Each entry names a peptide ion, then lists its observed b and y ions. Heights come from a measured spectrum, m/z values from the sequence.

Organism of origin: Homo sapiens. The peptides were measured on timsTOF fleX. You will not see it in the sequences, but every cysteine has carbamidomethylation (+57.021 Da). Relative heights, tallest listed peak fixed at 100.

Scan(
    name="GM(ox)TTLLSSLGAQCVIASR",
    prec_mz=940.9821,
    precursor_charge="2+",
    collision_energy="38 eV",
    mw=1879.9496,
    ions=[(333.1881, 41, "y_3"), (446.2722, 100, "y_4"), (520.2436, 9, "b_5"), (545.3406, 32, "y_5"), (633.3276, 46, "b_6"), (705.3712, 43, "y_6"), (720.3597, 35, "b_7"), (807.3917, 32, "b_8"), (833.4298, 23, "y_7"), (904.4669, 44, "y_8"), (920.4758, 41, "b_9"), (961.4884, 57, "y_9"), (977.4972, 47, "b_10"), (1048.5343, 16, "b_11"), (1074.5724, 36, "y_10"), (1161.6045, 24, "y_11"), (1176.5929, 17, "b_12"), (1248.6365, 34, "y_12"), (1361.7206, 21, "y_13"), (1474.8046, 17, "y_14")]
)

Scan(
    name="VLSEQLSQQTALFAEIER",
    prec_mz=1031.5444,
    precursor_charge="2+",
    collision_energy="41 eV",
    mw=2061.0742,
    ions=[(546.2882, 84, "y_4"), (617.3253, 94, "y_5"), (670.3770, 73, "b_6"), (757.4091, 56, "b_7"), (764.3937, 96, "y_6"), (877.4778, 34, "y_7"), (885.4677, 66, "b_8"), (948.5149, 100, "y_8"), (1049.5626, 79, "y_9"), (1298.6951, 89, "b_12")]
)

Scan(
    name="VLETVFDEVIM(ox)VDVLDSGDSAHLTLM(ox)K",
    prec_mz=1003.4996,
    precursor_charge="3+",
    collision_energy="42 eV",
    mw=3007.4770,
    ions=[(443.2500, 44, "b_4"), (542.3184, 92, "b_5"), (689.3868, 47, "b_6"), (858.9273, 100, "y_16++"), (932.4450, 28, "y_17++"), (933.4564, 76, "b_8"), (988.9870, 66, "y_18++"), (1031.5190, 53, "y_9"), (1088.5405, 20, "y_10"), (1103.0425, 99, "y_20++"), (1160.5560, 52, "y_21++"), (1234.0902, 56, "y_22++"), (1283.6244, 93, "y_23++"), (1398.6696, 50, "y_25++"), (1403.6835, 38, "y_13")]
)

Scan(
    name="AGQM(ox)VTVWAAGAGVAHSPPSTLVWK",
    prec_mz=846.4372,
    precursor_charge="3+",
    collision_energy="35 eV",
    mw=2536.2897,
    ions=[(404.1598, 45, "b_4"), (503.2282, 58, "b_5"), (604.2759, 47, "b_6"), (703.3444, 54, "b_7"), (824.9439, 76, "y_17++"), (889.4236, 56, "b_8"), (917.9836, 100, "y_18++"), (927.5298, 53, "y_8"), (967.5178, 34, "y_19++"), (1018.0416, 69, "y_20++"), (1067.5758, 49, "y_21++"), (1141.0935, 32, "y_22++"), (1233.6335, 65, "y_24++")]
)

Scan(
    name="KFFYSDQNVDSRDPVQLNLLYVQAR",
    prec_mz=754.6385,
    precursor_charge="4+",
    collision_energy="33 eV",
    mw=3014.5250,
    ions=[(318.6768, 22, "y_5++"), (374.2146, 19, "y_3"), (375.2189, 9, "y_6++"), (423.2391, 20, "b_3"), (458.7136, 13, "b_7++"), (473.2831, 13, "y_4"), (545.3244, 21, "y_9++"), (565.2693, 15, "b_9++"), (586.3024, 7, "b_4"), (622.7828, 13, "b_10++"), (636.3464, 100, "y_5"), (749.4305, 38, "y_6"), (801.8628, 18, "b_13++"), (850.3892, 14, "b_14++"), (862.5145, 26, "y_7"), (899.9234, 16, "b_15++"), (916.4199, 23, "b_7"), (944.0078, 11, "y_16++"), (963.9527, 22, "b_16++"), (976.5574, 35, "y_8"), (993.5420, 6, "y_17++"), (1020.4947, 17, "b_17++"), (1030.4629, 10, "b_8"), (1050.5635, 15, "y_18++"), (1077.5161, 9, "b_18++"), (1089.6415, 13, "y_9"), (1129.5312, 12, "b_9"), (1134.0582, 9, "b_19++"), (1190.6002, 16, "b_20++"), (1217.7001, 14, "y_10"), (1244.5582, 5, "b_10"), (1272.1318, 13, "b_21++"), (1297.1539, 2, "y_22++"), (1331.5902, 6, "b_11")]
)

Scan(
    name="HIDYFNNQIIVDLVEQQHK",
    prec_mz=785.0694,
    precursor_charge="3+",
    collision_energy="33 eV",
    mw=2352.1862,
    ions=[(251.1503, 46, "b_2"), (284.1717, 79, "y_2"), (366.1772, 41, "b_3"), (516.7303, 62, "b_8++"), (529.2405, 48, "b_4"), (540.2889, 45, "y_4"), (548.2933, 62, "y_9++"), (573.2723, 98, "b_9++"), (604.8353, 29, "y_10++"), (629.8144, 67, "b_10++"), (669.3315, 46, "y_5"), (676.3090, 100, "b_5"), (679.3486, 71, "b_11++"), (736.8621, 65, "b_12++"), (768.3999, 21, "y_6"), (782.4281, 61, "y_13++"), (790.3519, 79, "b_6"), (842.9383, 47, "b_14++"), (881.4839, 38, "y_7"), (904.3948, 78, "b_7"), (912.9838, 52, "y_15++"), (994.5154, 54, "y_16++"), (996.5109, 22, "y_8"), (1032.4534, 26, "b_8"), (1052.0289, 21, "y_17++"), (1095.5793, 45, "y_9"), (1145.5375, 41, "b_9"), (1208.6633, 48, "y_10"), (1321.7474, 9, "y_11")]
)

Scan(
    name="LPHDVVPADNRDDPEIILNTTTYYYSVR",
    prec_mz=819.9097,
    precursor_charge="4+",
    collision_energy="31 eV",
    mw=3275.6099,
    ions=[(361.2194, 100, "y_3"), (524.2827, 64, "y_4"), (577.2798, 59, "y_9++"), (687.3461, 66, "y_5"), (690.8433, 100, "y_11++"), (835.8921, 75, "b_15++"), (850.4094, 56, "y_6"), (892.4341, 84, "b_16++"), (948.9761, 95, "b_17++"), (951.4570, 87, "y_7"), (1032.0021, 34, "y_17++"), (1052.5048, 72, "y_8"), (1153.5524, 20, "y_9"), (1267.5953, 61, "y_10"), (1380.6794, 72, "y_11")]
)

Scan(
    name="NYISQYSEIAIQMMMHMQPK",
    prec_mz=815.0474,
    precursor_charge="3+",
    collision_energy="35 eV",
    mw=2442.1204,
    ions=[(252.1360, 13, "y_4++"), (278.1135, 10, "b_2"), (372.2242, 19, "y_3"), (391.1976, 18, "b_3"), (478.2296, 23, "b_4"), (503.2646, 21, "y_4"), (581.2554, 10, "y_9++"), (606.2882, 5, "b_5"), (637.7975, 20, "y_10++"), (640.3235, 13, "y_5"), (673.3160, 13, "y_11++"), (729.8580, 18, "y_12++"), (769.3515, 7, "b_6"), (771.3640, 8, "y_6"), (794.3793, 12, "y_13++"), (837.8954, 35, "y_14++"), (856.3835, 8, "b_7"), (902.4045, 8, "y_7"), (919.4270, 49, "y_15++"), (983.4563, 9, "y_16++"), (985.4261, 5, "b_8"), (1026.9723, 100, "y_17++"), (1033.4449, 17, "y_8"), (1036.4591, 4, "b_17++"), (1083.5144, 55, "y_18++"), (1098.5103, 4, "b_9"), (1100.4883, 16, "b_18++"), (1161.5035, 10, "y_9"), (1165.0460, 9, "y_19++"), (1169.5474, 9, "b_10"), (1274.5876, 2, "y_10"), (1345.6248, 10, "y_11"), (1410.6899, 2, "b_12"), (1458.7089, 2, "y_12")]
)